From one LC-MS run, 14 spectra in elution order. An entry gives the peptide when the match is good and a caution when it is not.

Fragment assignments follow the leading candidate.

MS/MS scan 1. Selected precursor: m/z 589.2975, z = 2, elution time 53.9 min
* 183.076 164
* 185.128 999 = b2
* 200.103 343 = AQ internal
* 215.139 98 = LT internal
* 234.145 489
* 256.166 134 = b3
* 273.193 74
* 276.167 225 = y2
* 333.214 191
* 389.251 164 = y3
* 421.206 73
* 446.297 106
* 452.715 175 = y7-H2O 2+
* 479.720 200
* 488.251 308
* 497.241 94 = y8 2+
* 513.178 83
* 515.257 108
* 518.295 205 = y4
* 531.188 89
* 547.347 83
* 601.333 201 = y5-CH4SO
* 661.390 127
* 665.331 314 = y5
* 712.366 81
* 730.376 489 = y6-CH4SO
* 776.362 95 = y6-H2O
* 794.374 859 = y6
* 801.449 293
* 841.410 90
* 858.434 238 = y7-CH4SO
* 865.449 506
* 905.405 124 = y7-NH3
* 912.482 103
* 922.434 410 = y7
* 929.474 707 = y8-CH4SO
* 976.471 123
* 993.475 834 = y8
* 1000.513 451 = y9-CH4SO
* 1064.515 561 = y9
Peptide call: IAAQEM[+15.9949]ELTR
Conf.: 0.99
Other contenders: none
PTMs: oxidation on M6
Backbone bonds with an ion: 8 of 9
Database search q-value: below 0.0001
Measured neutral mass: 1176.580 Da
Likely also present: IAQGM[+15.9949]NTLVSK [z=2] - 234.145 [y2]; 333.214 [y3]; 446.297 [y4]; 547.347 [y5]; 661.390 [y6]; 865.449 [y8]

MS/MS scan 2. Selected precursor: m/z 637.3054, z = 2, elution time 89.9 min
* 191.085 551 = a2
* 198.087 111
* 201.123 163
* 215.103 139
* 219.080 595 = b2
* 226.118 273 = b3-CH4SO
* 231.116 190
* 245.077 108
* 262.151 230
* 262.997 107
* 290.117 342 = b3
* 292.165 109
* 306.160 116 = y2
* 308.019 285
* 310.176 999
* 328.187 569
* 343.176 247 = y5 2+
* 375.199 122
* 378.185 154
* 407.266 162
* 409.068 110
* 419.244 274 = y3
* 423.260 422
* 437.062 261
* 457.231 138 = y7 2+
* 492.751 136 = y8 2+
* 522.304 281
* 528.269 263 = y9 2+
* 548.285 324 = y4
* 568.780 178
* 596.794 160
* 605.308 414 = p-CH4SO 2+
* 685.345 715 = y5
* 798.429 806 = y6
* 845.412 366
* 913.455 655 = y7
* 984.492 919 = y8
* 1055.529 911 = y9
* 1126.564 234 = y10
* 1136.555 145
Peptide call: M[+15.9949]AAADLHELMR
Conf.: 0.99
Other contenders: none
PTMs: oxidation on M1
Backbone bonds with an ion: 9 of 10
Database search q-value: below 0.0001
Measured neutral mass: 1272.596 Da

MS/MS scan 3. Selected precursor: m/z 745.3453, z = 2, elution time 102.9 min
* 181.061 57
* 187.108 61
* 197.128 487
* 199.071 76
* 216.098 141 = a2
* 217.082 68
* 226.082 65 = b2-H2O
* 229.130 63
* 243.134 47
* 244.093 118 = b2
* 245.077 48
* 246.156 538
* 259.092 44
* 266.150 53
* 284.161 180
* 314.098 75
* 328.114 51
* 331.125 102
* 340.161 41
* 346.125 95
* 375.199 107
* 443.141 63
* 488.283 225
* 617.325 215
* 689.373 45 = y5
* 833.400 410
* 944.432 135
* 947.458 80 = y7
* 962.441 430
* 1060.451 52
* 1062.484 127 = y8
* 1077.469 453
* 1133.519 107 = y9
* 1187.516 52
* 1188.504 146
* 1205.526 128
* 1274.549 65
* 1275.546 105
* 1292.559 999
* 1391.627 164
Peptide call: ENLADEEWNITR
Conf.: 0.90
Other contenders: none
PTMs: none
Backbone bonds with an ion: 5 of 11
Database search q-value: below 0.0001
Measured neutral mass: 1488.676 Da

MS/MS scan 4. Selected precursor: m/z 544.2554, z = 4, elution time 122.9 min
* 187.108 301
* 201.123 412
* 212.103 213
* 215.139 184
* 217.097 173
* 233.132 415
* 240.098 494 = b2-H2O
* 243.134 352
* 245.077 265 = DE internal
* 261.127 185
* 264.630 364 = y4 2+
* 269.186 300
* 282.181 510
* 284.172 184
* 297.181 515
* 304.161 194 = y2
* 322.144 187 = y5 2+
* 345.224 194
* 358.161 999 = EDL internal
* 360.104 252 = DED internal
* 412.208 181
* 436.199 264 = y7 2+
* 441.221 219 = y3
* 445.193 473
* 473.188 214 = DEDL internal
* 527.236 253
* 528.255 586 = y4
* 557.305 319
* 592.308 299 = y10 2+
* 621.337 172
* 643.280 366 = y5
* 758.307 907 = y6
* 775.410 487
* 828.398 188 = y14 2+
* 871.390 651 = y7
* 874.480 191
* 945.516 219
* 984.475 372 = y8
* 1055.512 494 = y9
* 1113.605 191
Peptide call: EQFNDEDLKALLDDSHER
Conf.: 0.99
Other contenders: none
PTMs: none
Backbone bonds with an ion: 10 of 17
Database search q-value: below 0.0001
Measured neutral mass: 2172.992 Da

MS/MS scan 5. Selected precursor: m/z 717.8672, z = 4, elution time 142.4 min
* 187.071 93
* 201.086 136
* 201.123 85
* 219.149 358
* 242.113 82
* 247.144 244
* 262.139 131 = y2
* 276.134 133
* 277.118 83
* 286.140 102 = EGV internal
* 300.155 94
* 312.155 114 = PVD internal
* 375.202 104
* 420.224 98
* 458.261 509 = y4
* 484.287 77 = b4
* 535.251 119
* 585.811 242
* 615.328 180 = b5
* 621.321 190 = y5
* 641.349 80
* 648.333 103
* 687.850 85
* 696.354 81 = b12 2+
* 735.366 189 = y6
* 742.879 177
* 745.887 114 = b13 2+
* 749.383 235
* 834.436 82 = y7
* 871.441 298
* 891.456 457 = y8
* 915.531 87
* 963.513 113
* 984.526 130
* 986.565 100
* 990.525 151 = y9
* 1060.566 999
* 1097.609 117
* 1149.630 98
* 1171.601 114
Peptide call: RVDLMKEEGVSFVTGTEVGVNYPVDK
Conf.: 0.90
Other contenders: none
PTMs: none
Backbone bonds with an ion: 11 of 25
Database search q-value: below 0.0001
Measured neutral mass: 2867.440 Da
Likely also present: VFQPTLTLDWSK [z=2] - 247.144 [b2]; 375.202 [b3]; 420.224 [y3]; 535.251 [y4]; 648.333 [y5]; 749.383 [y6]; 963.513 [y8]; 1060.566 [y9]

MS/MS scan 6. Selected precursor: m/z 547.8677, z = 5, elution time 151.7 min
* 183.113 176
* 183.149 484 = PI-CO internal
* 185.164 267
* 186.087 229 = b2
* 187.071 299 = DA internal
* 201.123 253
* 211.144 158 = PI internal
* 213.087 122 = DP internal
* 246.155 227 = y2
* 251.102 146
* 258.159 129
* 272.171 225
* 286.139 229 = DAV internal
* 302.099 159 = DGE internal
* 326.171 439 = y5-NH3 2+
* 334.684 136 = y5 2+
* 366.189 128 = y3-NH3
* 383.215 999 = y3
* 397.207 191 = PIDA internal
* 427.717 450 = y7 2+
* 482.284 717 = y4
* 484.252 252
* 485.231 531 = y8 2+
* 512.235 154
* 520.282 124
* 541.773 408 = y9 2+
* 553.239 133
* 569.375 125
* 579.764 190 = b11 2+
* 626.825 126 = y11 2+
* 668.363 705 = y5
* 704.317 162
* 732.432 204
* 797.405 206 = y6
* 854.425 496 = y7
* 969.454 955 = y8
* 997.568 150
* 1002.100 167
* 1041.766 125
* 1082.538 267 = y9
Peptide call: NAGTAHDFTKDPIDAVIDGEWVHAR
Conf.: 0.90
Other contenders: none
PTMs: none
Backbone bonds with an ion: 11 of 24
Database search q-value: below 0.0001
Measured neutral mass: 2734.302 Da

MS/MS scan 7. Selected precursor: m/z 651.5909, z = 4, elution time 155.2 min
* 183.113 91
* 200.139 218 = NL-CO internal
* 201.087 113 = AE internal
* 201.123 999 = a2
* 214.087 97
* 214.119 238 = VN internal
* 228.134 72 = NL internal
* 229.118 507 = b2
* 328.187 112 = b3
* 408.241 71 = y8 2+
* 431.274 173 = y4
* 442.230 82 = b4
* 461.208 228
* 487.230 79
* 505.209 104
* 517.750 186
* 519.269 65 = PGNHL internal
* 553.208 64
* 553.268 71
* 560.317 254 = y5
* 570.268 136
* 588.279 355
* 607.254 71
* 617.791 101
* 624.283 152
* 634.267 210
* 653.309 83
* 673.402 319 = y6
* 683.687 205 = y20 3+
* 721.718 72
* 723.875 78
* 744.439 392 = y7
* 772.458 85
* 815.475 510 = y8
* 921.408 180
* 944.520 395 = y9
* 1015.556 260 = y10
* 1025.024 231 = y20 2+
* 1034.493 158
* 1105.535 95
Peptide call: DLVNLPGNHLSAEDLAEAAIEAGKR
Conf.: 0.90
Other contenders: none
PTMs: none
Backbone bonds with an ion: 11 of 24
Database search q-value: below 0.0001
Measured neutral mass: 2602.334 Da

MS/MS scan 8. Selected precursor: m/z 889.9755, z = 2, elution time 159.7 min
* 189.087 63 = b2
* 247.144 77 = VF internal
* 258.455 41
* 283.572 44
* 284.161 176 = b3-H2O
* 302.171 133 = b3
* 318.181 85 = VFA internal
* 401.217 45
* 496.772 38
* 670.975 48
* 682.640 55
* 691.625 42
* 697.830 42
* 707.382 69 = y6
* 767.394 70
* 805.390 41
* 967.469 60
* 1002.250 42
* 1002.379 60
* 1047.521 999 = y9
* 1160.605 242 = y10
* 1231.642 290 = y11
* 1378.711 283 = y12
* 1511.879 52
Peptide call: TSIVFALPNEQGSLFR
Conf.: 0.90
Other contenders: none
PTMs: none
Backbone bonds with an ion: 7 of 15
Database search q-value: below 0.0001
Measured neutral mass: 1777.936 Da

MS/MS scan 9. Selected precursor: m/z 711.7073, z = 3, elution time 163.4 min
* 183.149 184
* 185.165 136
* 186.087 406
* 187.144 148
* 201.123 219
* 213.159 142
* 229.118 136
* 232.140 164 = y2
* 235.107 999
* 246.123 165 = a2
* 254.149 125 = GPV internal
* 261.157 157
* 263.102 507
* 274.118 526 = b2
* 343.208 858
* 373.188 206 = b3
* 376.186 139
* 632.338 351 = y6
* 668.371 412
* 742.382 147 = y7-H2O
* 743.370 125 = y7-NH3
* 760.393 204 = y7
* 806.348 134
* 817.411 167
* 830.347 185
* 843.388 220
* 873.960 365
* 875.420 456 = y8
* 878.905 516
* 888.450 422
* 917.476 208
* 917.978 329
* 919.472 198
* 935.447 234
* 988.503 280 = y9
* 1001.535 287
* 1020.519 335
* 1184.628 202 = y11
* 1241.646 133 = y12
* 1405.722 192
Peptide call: SWVLAFSTGPVIDQGTIEGR
Conf.: 0.90
Other contenders: none
PTMs: none
Backbone bonds with an ion: 9 of 19
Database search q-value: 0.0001
Measured neutral mass: 2132.100 Da
Likely also present: KAM[+15.9949]LEDIAILTGGTVISEEK [z=3] - 817.411 [b7]; 888.450 [b8]; 919.472 [y9]; 1001.535 [b9]; 1020.519 [y10]

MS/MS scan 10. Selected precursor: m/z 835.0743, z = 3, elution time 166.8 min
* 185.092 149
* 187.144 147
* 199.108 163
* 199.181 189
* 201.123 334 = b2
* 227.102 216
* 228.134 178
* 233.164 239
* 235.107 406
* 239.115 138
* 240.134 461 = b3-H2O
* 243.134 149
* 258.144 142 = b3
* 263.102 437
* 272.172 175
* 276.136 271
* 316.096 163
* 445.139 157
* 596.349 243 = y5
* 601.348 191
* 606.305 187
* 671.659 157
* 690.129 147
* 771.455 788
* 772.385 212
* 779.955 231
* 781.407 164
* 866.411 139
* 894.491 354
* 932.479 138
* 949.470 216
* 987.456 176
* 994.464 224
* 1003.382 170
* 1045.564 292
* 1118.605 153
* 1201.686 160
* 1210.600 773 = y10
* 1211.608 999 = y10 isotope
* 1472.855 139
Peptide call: VTGVDFLEEM[+15.9949]GVPEAMWHLQAK
Conf.: 0.60
Other contenders: none
Measured neutral mass: 2502.201 Da

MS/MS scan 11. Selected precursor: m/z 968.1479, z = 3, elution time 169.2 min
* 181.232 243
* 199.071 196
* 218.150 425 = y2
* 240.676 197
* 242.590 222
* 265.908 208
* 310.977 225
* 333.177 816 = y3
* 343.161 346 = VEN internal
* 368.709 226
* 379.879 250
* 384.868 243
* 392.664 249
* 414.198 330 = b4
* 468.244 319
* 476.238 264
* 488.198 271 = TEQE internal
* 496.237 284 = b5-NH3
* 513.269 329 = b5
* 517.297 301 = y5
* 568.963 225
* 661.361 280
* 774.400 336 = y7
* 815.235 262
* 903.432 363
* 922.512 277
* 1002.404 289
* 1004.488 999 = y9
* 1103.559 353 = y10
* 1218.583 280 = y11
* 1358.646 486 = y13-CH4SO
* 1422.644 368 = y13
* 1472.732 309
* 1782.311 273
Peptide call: AVENVNTLINDALLGM[+15.9949]DVTEQEAIDAK
Conf.: 0.90
Other contenders: none
PTMs: oxidation on M16
Backbone bonds with an ion: 10 of 26
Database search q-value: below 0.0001
Measured neutral mass: 2901.422 Da

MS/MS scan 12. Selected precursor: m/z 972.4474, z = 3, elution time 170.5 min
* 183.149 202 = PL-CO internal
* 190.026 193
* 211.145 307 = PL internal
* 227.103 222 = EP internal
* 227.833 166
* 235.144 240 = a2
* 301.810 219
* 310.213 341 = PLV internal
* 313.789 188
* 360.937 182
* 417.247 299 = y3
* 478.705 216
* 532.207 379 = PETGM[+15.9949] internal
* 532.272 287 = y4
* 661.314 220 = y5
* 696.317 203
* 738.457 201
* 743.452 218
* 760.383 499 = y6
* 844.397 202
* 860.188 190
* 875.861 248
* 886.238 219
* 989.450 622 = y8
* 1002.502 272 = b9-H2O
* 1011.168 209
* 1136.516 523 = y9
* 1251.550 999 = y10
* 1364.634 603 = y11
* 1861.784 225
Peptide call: YVDGFEPLVPETGM[+15.9949]IDFNDVEDLER
Conf.: 0.90
Other contenders: none
PTMs: oxidation on M14
Backbone bonds with an ion: 8 of 24
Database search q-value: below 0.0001
Measured neutral mass: 2914.320 Da

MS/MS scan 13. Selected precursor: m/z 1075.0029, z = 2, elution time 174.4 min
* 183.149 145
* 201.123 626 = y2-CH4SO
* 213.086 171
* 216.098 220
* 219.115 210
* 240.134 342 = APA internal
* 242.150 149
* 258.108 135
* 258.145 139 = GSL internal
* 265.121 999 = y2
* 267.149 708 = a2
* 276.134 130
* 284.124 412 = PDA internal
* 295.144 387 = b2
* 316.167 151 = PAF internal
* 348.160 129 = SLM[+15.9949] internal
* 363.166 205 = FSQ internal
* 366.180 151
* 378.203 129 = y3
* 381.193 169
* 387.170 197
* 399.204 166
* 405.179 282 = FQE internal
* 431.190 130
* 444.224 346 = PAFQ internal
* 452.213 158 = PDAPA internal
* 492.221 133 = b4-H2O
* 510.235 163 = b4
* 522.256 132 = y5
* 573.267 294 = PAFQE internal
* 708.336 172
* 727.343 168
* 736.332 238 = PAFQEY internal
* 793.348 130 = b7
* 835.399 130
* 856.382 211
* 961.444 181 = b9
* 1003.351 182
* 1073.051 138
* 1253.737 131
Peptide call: FFSQPDAPAFQEYVGSLM[+15.9949]V
Conf.: 0.90
Other contenders: none
PTMs: oxidation on M18
Backbone bonds with an ion: 7 of 18
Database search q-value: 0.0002
Measured neutral mass: 2147.991 Da

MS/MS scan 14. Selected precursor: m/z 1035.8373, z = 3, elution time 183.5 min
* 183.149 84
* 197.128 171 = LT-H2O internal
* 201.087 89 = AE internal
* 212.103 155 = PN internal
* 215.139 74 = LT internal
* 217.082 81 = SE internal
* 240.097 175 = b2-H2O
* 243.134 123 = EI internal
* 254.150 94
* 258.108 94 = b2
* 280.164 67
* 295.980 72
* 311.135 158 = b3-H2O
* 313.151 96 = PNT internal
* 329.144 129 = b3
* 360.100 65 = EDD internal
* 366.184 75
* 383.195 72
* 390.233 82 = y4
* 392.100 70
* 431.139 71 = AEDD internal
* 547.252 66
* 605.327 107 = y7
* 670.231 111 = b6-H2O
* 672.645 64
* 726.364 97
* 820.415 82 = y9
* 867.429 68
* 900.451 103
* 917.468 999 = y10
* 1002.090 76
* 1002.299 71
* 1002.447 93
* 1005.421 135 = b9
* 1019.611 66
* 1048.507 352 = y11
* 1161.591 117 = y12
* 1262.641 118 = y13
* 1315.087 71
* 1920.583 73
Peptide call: EQAEDDLFGPLSEIEGLTLMPNTSGAATAK
Conf.: 0.90
Other contenders: none
PTMs: none
Backbone bonds with an ion: 10 of 29
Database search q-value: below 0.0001
Measured neutral mass: 3104.490 Da

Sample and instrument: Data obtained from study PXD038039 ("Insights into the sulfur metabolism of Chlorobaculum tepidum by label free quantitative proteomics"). organism=Chlorobaculum tepidum TLS. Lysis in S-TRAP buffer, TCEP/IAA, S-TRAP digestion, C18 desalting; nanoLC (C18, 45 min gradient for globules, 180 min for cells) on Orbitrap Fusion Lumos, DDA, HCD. Recorded for this sample: material: whole cell lysate; time: 20 hours post incubation. Proteins were cut into peptides with trypsin. Peptide fragmentation: HCD.